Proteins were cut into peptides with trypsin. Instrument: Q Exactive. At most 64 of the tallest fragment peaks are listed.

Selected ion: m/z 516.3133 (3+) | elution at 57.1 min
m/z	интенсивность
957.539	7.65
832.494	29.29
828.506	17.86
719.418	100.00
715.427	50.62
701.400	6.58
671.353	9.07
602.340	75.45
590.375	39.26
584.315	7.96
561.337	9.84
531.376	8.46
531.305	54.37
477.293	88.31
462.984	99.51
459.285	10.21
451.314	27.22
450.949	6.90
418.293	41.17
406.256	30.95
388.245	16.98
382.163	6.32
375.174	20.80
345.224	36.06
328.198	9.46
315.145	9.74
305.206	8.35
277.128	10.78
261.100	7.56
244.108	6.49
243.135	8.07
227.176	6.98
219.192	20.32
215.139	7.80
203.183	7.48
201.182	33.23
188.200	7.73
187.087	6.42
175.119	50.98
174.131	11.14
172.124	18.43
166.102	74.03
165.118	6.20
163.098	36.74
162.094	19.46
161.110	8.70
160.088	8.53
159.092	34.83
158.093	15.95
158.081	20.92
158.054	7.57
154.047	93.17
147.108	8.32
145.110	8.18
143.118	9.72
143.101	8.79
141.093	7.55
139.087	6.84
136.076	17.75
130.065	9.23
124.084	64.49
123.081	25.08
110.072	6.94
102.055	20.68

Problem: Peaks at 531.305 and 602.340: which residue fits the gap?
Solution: The gap is 71.035, which matches alanine (A), residue mass 71.037.

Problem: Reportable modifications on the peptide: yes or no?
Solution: Yes, as follows: an iTRAQ 8-plex tag on the N-terminus.

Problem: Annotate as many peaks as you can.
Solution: imm. E (102.055) | y1-17 (158.093) | imm. W (159.092) | y1 (175.119) | int. IE-28 (215.139) | int. IL (227.176) | int. IE (243.135) | int. WG (244.108) | int. AWG (315.145) | y3-17 (328.198) | y3 (345.224) | b1 (406.256) | b2-18 (459.285) | b2 (477.293) | y4 (531.305) | b3 (590.375) | y5 (602.340) | b4-18 (701.400) | y6 (715.427) | b4 (719.418) | y7 (828.506) | b5 (832.494) | y8 (957.539)

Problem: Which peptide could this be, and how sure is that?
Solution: (itraq8)-TAIEILAWGLR
Confidence in the match: very strong, 99%